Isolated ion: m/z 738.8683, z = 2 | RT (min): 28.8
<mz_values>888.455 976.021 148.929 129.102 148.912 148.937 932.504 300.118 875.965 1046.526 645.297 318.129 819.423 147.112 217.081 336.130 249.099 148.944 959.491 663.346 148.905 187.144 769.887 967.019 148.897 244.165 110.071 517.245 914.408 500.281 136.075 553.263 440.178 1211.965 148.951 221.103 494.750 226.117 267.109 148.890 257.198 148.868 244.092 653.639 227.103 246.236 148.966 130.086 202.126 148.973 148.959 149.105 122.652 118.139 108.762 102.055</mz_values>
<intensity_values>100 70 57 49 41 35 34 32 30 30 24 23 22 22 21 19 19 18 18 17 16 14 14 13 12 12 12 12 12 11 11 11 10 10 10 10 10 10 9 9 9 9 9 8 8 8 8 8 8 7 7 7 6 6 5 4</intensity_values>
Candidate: SETLSAPQYGAQPK [confident]
Modified residues: none | Calculated monoisotopic mass: 1475.7256 Da | Precursor error: -2.4 ppm | Share of listed intensity explained: 37% | Bonds covered: 9 of 13 | Measured neutral mass: 1475.722 Da | Order not shown by the fragments: S1-E2, P7-Q8, G10-Q12
Ion assignments:
m/z 102.055: immonium E
m/z 129.102: y1-H2O
m/z 130.086: y1-NH3
m/z 136.075: immonium Y
m/z 147.112: y1
m/z 217.081: b2
m/z 244.165: y2
m/z 300.118: b3-H2O
m/z 318.129: b3
m/z 500.281: y5
m/z 645.297: PQYGAQ internal
m/z 663.346: y6
m/z 888.455: y8
m/z 959.491: y9
m/z 1046.526: y10

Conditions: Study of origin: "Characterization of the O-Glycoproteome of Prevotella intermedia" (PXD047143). Species of origin: Prevotella intermedia ATCC 25611 = DSM 20706. The sample: strain: ATCC 25611. The proteins had been digested by trypsin. MS instrument: Orbitrap Fusion Lumos.